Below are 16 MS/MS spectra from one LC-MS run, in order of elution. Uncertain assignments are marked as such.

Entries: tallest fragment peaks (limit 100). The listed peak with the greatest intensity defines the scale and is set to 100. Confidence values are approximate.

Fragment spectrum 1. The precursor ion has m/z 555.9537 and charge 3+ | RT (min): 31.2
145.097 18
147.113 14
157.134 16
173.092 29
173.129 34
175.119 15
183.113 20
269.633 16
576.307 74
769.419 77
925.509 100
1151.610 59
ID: VTAENPEGVTEHK(fo)VK
How sure: 0.35
Precursor neutral mass: 1664.839 Da
Peak labels: y1 = 147.113, y6 = 769.419, y8 = 925.509, y10 = 1151.610, y10++ = 576.307, b2-H2O = 183.113, a2 = 173.129, int. TA-CO = 145.097, int. TA = 173.092

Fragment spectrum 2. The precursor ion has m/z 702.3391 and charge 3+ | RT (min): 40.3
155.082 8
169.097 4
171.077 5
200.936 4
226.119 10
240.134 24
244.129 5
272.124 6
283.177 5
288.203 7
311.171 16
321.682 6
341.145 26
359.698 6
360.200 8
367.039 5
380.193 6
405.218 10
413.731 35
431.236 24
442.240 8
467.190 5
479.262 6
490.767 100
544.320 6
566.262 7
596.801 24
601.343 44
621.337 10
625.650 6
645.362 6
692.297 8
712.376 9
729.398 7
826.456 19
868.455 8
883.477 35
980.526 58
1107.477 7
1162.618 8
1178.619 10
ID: GSPGADGPAGSP(ox)GTPGPQGIAGQR
How sure: 0.35
Precursor neutral mass: 2103.995 Da
Peak labels: y3 = 360.200, y4 = 431.236, y5 = 544.320, y6 = 601.343, y7 = 729.398, y8 = 826.456, y8++ = 413.731, y9 = 883.477, y9++ = 442.240, y10 = 980.526, y10++ = 490.767, y7-NH3 = 712.376, y8-NH3++ = 405.218, b6-H2O = 467.190, b9-H2O = 692.297, b14-H2O = 1107.477, int. PG = 155.082, int. PA = 169.097, int. P(ox)G = 171.077, int. PQ = 226.119, int. P(ox)GT = 272.124, int. PGAD = 341.145, int. PGPQ = 380.193

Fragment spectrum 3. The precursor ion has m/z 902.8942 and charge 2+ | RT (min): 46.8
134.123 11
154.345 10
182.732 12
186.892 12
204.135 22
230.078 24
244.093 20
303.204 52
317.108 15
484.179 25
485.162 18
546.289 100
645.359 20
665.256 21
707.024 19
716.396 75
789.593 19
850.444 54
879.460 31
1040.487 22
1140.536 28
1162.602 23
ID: (cam)-GDSGQYTC(cam)YAVNEVGK
How sure: 0.65
Alternatives: GD(cam)SGQYTC(cam)YAVNEVGK (prob. 0.05)
Precursor neutral mass: 1803.774 Da
Peak labels (top candidate): y2 = 204.135, y3 = 303.204, y5 = 546.289, y6 = 645.359, y7 = 716.396, y8 = 879.460, y10 = 1140.536, b2 = 230.078, b3 = 317.108, b6 = 665.256, b5-H2O = 484.179, b5-NH3 = 485.162, int. NE = 244.093

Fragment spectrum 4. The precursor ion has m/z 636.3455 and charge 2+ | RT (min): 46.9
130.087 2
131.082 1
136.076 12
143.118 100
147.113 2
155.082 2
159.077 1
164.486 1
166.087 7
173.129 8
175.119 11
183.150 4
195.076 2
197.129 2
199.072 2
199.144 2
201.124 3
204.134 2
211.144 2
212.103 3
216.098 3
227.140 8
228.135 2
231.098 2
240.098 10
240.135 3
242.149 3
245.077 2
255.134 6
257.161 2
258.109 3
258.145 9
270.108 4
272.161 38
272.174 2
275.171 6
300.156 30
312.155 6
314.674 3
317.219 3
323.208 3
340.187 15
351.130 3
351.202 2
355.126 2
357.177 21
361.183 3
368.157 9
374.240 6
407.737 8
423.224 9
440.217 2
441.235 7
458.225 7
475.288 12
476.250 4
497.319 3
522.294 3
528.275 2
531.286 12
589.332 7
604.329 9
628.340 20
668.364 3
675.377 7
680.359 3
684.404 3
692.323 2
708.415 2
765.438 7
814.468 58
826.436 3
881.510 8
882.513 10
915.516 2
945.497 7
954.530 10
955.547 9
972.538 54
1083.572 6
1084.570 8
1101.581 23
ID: (cam)-IEGTPLETVQK
How sure: 0.80
Precursor neutral mass: 1270.676 Da
Peak labels: y1 = 147.113, y2 = 275.171, y3 = 374.240, y4 = 475.288, y5 = 604.329, y7 = 814.468, y7++ = 407.737, y8 = 915.516, y9 = 972.538, y10 = 1101.581, b2 = 300.156, b3 = 357.177, b4 = 458.225, b6 = 668.364, y1-NH3 = 130.087, y2-H2O = 257.161, y2-NH3 = 258.145, y9-H2O = 954.530, y10-H2O = 1083.572, b4-H2O = 440.217, a1 = 143.118, a2 = 272.161, int. GT-CO = 131.082, int. GT = 159.077, int. TV-CO = 173.129, int. PL-CO = 183.150, int. TV = 201.124, int. PL = 211.144, int. VQ = 228.135, int. ET = 231.098, int. PLE = 340.187, int. TPLE = 441.235, y10-H2O 13C = 1084.570

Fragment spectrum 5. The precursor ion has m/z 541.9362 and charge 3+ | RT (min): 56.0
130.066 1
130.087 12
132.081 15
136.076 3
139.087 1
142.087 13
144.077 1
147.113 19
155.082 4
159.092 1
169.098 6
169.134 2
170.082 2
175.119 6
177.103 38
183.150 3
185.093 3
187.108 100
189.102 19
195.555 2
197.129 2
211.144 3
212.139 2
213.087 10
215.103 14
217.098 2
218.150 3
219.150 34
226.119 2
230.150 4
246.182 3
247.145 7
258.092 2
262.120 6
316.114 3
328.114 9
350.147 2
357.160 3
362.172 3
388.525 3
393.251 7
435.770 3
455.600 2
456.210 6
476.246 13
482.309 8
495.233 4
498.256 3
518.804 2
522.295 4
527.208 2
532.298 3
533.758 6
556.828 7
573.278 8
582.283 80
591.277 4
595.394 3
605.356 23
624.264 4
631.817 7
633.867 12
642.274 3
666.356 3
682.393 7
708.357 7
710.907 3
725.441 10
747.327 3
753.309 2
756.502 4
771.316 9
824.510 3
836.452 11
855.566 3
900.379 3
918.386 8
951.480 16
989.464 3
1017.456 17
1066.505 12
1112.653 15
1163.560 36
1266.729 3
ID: DVFVPDDKE(cam)EFVK
How sure: 0.80
Alternatives: DVFVPDDKEE(cam)FVK (prob. 0.05)
Species: Mus musculus | Precursor neutral mass: 1622.787 Da
Peak labels (top candidate): y1 = 147.113, y2 = 246.182, y3 = 393.251, y3++ = 197.129, y4 = 522.295, y5 = 708.357, y6 = 836.452, y7 = 951.480, y7++ = 476.246, y8 = 1066.505, y8++ = 533.758, y9 = 1163.560, y9++ = 582.283, y10++ = 631.817, b2 = 215.103, b3 = 362.172, y1-NH3 = 130.087, y9-H2O++ = 573.278, a2 = 187.108, int. PD-CO = 185.093, int. PD = 213.087, int. VF-CO = 219.150, int. VF = 247.145, int. E(cam)E = 316.114, int. PDD = 328.114, int. PDDK = 456.210, int. KE(cam)EF = 591.277, int. PDDKE(cam) = 642.274, int. PDDKE(cam)E = 771.316

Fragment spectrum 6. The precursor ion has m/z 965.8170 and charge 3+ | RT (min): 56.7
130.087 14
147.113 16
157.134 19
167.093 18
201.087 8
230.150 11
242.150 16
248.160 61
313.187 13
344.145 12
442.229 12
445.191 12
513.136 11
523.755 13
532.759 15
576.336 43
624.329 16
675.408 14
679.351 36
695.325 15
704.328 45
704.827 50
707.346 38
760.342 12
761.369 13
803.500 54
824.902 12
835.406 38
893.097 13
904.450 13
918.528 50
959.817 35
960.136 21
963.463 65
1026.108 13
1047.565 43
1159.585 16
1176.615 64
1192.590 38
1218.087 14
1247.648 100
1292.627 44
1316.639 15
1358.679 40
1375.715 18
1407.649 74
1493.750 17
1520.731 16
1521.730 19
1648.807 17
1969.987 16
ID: ALQEAH(cam)QQTLDDLQAEEDKVNTLTK
How sure: 0.70
Precursor neutral mass: 2894.429 Da
Peak labels: y1 = 147.113, y2 = 248.160, y5 = 576.336, y6 = 675.408, y7 = 803.500, y8 = 918.528, y9 = 1047.565, y10 = 1176.615, y11 = 1247.648, y11++ = 624.329, y12 = 1375.715, b3 = 313.187, b4 = 442.229, b6 = 707.346, b7 = 835.406, b8 = 963.463, b9++ = 532.759, b11 = 1292.627, b12 = 1407.649, b12++ = 704.328, b13 = 1520.731, b14 = 1648.807, b14++ = 824.902, y1-NH3 = 130.087, y2-H2O = 230.150, y12-NH3 = 1358.679, y12-H2O++ = 679.351, b9-H2O++ = 523.755, b10-H2O = 1159.585, b12-H2O++ = 695.325, a2 = 157.134, precursor-H2O+++ = 959.817, precursor-NH3+++ = 960.136, int. EA = 201.087, int. LQ = 242.150, int. LDD = 344.145, int. TLDD = 445.191, b12++ 13C = 704.827, b13 13C = 1521.730

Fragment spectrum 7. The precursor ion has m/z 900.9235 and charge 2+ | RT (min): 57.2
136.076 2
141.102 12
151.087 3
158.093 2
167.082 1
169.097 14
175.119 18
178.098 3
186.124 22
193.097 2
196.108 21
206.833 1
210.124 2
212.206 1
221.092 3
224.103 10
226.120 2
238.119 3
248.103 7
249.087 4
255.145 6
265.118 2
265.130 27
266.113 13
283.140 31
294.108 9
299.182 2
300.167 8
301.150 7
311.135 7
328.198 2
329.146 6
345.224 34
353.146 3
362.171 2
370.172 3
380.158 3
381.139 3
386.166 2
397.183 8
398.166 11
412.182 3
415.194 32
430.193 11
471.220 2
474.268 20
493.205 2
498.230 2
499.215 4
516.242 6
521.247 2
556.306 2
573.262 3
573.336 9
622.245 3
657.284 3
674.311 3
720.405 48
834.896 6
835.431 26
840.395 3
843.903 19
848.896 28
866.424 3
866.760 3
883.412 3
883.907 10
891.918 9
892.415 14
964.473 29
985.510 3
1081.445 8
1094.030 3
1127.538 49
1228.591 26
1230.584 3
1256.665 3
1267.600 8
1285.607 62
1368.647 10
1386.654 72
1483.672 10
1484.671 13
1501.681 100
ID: (cam)-NKDTGTYEDFVEGLR
How sure: 0.45
Alternatives: NK(cam)DTGTYEDFVEGLR (prob. 0.25)
Precursor neutral mass: 1799.832 Da
Peak labels (top candidate): y1 = 175.119, y3 = 345.224, y4 = 474.268, y5 = 573.336, y6 = 720.405, y7 = 835.431, y8 = 964.473, y9 = 1127.538, y10 = 1228.591, y11 = 1285.607, y12 = 1386.654, y13 = 1501.681, b2 = 300.167, b3 = 415.194, b4 = 516.242, b5 = 573.262, b6 = 674.311, b9 = 1081.445, y1-NH3 = 158.093, y3-NH3 = 328.198, y5-NH3 = 556.306, y11-H2O = 1267.600, y12-H2O = 1368.647, y13-H2O = 1483.672, b2-NH3 = 283.140, b3-H2O = 397.183, b3-NH3 = 398.166, b4-H2O = 498.230, b4-NH3 = 499.215, b6-NH3 = 657.284, precursor-H2O++ = 891.918, precursor-NH3++ = 892.415, int. TY = 265.118, int. DFV = 362.171, imm Y = 136.076, y13-H2O 13C = 1484.671

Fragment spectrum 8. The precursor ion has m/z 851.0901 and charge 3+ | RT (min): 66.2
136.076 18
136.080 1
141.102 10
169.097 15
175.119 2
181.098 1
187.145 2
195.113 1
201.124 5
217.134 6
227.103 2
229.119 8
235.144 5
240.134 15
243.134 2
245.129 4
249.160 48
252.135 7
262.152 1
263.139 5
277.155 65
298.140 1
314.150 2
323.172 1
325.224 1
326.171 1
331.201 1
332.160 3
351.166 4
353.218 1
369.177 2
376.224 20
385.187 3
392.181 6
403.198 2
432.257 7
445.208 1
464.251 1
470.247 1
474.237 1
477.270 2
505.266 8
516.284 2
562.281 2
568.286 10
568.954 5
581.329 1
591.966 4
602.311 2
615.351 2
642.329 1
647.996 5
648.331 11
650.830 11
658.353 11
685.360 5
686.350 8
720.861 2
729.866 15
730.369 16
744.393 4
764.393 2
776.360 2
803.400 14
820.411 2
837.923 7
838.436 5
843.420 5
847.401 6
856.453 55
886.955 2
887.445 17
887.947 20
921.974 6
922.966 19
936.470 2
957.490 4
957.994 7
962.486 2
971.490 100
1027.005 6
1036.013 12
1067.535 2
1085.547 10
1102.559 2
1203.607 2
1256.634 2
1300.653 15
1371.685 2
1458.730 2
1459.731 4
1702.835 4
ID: unidentified
Precursor neutral mass: 2550.248 Da

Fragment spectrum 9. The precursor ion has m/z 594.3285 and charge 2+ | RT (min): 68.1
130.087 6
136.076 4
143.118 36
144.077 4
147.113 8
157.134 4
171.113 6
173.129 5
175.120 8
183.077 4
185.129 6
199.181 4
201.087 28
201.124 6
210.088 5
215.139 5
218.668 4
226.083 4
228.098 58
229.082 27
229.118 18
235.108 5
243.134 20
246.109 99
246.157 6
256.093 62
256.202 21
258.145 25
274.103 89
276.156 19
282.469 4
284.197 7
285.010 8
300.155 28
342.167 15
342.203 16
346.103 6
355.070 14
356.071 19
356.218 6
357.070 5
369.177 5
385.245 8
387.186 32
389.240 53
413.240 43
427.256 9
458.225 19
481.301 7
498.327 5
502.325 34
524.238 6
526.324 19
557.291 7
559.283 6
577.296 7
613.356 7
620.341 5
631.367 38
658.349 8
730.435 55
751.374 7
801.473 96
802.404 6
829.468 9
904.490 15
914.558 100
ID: (cam)-SELAVEILEK
How sure: 0.65
Alternatives: SE(cam)LAVEILEK (prob. 0.05)
Precursor neutral mass: 1186.642 Da
Peak labels (top candidate): y1 = 147.113, y2 = 276.156, y3 = 389.240, y4 = 502.325, y5 = 631.367, y6 = 730.435, y7 = 801.473, y8 = 914.558, b2 = 274.103, b3 = 387.186, b4 = 458.225, b5 = 557.291, y1-NH3 = 130.087, y2-H2O = 258.145, y5-H2O = 613.356, b2-H2O = 256.093, b3-H2O = 369.177, a2 = 246.109, int. AV-CO = 143.118, int. LA-CO = 157.134, int. AV = 171.113, int. LA = 185.129, int. VE-CO = 201.124, int. EL-CO = 215.139, int. VE = 229.118, int. EL = 243.134, int. LAV = 284.197, int. AVE = 300.155, int. VEI = 342.203, int. EIL = 356.218, int. ELAV = 413.240

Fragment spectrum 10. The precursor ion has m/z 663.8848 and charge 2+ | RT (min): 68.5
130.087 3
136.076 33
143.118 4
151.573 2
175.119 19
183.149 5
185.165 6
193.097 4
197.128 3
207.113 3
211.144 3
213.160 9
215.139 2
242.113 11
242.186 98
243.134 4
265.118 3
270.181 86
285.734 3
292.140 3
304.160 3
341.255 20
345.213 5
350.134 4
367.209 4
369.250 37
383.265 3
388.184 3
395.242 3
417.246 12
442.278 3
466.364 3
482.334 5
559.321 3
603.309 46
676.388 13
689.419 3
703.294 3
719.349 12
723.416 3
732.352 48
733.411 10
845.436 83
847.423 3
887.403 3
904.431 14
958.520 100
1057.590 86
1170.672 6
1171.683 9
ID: K(fo)LVILEGELER
How sure: 0.90
Modifications: formylation on K1 | Precursor error: -0.3 ppm | Bond coverage: 9 of 10 | Species: Mus musculus | Precursor neutral mass: 1325.755 Da
Peak labels: y1 = 175.119, y2 = 304.160, y3 = 417.246, y5 = 603.309, y6 = 732.352, y7 = 845.436, y8 = 958.520, y9 = 1057.590, y10 = 1170.672, b2 = 270.181, b3 = 369.250, b4 = 482.334, a2 = 242.186, a3 = 341.255, int. LV-CO = 185.165, int. LV = 213.160, int. LE-CO = 215.139, int. LE = 243.134

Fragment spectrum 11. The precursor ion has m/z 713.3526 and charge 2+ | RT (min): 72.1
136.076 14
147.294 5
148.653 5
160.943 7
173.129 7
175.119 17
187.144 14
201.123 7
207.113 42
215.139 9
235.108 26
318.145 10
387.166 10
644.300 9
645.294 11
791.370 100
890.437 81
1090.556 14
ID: SFTSLVFSN(-nh3)GVER
How sure: 0.70
Precursor neutral mass: 1424.691 Da
Peak labels: y1 = 175.119, y6 = 644.300, y7 = 791.370, y8 = 890.437, y10 = 1090.556, b2 = 235.108, b3-H2O = 318.145, a2 = 207.113, int. SL-CO = 173.129, int. SL = 201.123

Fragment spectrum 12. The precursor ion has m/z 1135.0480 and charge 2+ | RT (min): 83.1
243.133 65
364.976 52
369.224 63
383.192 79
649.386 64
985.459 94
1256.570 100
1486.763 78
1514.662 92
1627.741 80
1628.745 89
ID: LELQSALEEAEASLEH(cam)EEGK
How sure: 0.25
Alternatives: LELQSALEEAEASLEHE(cam)EGK (prob. 0.05); LELQSALEEAEASLEHEE(cam)GK (prob. 0.05)
Precursor neutral mass: 2268.081 Da
Peak labels (top candidate): y8 = 985.459, y11 = 1256.570, y13 = 1514.662, y14 = 1627.741, b2 = 243.133, y14 13C = 1628.745

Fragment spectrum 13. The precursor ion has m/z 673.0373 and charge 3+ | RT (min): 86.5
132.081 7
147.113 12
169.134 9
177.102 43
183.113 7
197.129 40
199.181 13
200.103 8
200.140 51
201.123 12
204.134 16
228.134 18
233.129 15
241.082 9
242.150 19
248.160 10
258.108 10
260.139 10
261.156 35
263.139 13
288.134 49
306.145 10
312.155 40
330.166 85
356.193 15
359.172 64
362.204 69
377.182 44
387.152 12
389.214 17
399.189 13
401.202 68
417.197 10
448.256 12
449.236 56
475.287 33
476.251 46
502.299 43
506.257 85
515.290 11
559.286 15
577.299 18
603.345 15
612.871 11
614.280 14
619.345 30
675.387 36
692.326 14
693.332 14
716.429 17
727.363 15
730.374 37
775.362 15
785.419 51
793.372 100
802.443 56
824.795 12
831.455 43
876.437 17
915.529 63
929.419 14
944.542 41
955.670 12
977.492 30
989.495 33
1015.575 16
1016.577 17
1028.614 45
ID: (cam)-FTAVTDTPVLLQAQLNTK
How sure: 0.75
Precursor neutral mass: 2016.090 Da
Peak labels: y1 = 147.113, y2 = 248.160, y3 = 362.204, y4 = 475.287, y5 = 603.345, y7 = 802.443, y8 = 915.529, y9 = 1028.614, y11++ = 612.871, b2 = 306.145, b3 = 377.182, b4 = 476.251, b5 = 577.299, b6 = 692.326, b7 = 793.372, b9 = 989.495, y7-NH3 = 785.419, b2-H2O = 288.134, b3-H2O = 359.172, b5-H2O = 559.286, b7-H2O = 775.362, a1 = 177.102, a4 = 448.256, int. PV-CO = 169.134, int. VT-H2O = 183.113, int. PV = 197.129, int. QA = 200.103, int. LN-CO = 200.140, int. VT = 201.123, int. LN = 228.134, int. LQ = 242.150, int. QLN = 356.193, int. VTDT = 417.197

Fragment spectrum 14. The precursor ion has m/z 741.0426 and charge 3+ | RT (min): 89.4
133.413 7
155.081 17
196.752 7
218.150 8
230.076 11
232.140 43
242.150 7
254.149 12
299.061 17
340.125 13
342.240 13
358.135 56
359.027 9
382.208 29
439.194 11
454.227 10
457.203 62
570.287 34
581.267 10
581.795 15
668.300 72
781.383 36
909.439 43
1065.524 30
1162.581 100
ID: (cam)-DGQVISTSTLPGVQISFSDGR
How sure: 0.70
Precursor neutral mass: 2220.106 Da
Peak labels: y2 = 232.140, y5 = 581.267, y6 = 668.300, y7 = 781.383, y8 = 909.439, y10 = 1065.524, y11 = 1162.581, y11++ = 581.795, b2 = 230.076, b3 = 358.135, b4 = 457.203, b5 = 570.287, b3-H2O = 340.125, b4-H2O = 439.194, int. PG = 155.081, int. QI = 242.150, int. PGV = 254.149, int. PGVQ = 382.208

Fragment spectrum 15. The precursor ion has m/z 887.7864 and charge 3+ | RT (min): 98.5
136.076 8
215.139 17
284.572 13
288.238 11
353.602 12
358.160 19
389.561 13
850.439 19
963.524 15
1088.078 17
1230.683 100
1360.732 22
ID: IEDMAMLTFLHEPAVLYNLK(fo)ER
How sure: 0.40
Precursor neutral mass: 2660.337 Da
Peak labels: y6 = 850.439, y7 = 963.524, y10 = 1230.683, b3 = 358.160, a2 = 215.139, imm Y = 136.076

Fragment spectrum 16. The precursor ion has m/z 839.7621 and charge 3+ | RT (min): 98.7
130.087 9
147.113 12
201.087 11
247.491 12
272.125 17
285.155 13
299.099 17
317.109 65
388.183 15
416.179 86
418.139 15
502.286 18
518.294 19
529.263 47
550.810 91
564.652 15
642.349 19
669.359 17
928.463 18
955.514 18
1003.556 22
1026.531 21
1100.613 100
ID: (cam)-GSDVILQC(cam)EISGTPPFEVVWVK
How sure: 0.40
Precursor neutral mass: 2516.264 Da
Peak labels: y1 = 147.113, y8 = 1003.556, y8++ = 502.286, y9 = 1100.613, y9++ = 550.810, b3 = 317.109, b4 = 416.179, b5 = 529.263, b6 = 642.349, y1-NH3 = 130.087, b3-H2O = 299.099, a4 = 388.183, int. QC(cam)E = 418.139, int. PPFEVV = 669.359

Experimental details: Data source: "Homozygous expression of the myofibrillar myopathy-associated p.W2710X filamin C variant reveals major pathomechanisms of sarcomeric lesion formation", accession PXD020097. The analysed material came from Mus musculus. Experimental condition: material: soleus muscle fiber sarcoplasm, laser-microdissected; extract: tryptic digest. The enzyme used for digestion was trypsin. Analysis was carried out on Q Exactive.